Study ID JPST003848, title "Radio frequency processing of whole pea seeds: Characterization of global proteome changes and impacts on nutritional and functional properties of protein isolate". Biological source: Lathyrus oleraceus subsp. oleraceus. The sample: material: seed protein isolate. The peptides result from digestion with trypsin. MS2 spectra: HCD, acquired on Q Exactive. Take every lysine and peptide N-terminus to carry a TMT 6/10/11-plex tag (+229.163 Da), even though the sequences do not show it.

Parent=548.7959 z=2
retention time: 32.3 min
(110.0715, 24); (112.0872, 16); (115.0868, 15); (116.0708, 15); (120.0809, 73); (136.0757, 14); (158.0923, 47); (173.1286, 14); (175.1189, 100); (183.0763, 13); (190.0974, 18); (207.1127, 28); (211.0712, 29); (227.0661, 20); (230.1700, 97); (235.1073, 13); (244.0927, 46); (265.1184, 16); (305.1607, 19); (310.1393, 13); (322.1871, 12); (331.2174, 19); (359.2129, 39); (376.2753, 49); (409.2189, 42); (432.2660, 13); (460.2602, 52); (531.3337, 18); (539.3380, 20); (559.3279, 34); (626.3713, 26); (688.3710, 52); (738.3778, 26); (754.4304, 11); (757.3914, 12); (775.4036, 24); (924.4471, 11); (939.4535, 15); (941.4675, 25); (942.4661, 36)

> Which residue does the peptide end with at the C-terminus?
Arginine, written R.

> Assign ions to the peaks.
{"y1": 175.12, "y2": 322.19, "y3": 409.22, "y6": 738.38, "b1": 359.21, "b2": 460.26, "b3": 559.33, "b4": 688.37, "b5": 775.40, "y1-NH3": 158.09, "y2-NH3": 305.16, "b5-H2O": 757.39, "a1": 331.22, "a2": 432.27, "a3": 531.33, "int. SF-CO": 207.11, "int. SF": 235.11, "R-NH3 immonium": 112.09, "F immonium": 120.08, "intact tag": 230.17}

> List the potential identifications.
ETVESFR (firm)

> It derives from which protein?
NAD-dependent epimerase/dehydratase domain-containing protein (KIW84_043822, A0A9D4XEN0, Pisum sativum), residues 302 to 308; the same sequence is also encoded elsewhere (other genes: 4).

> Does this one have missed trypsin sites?
Count: 0.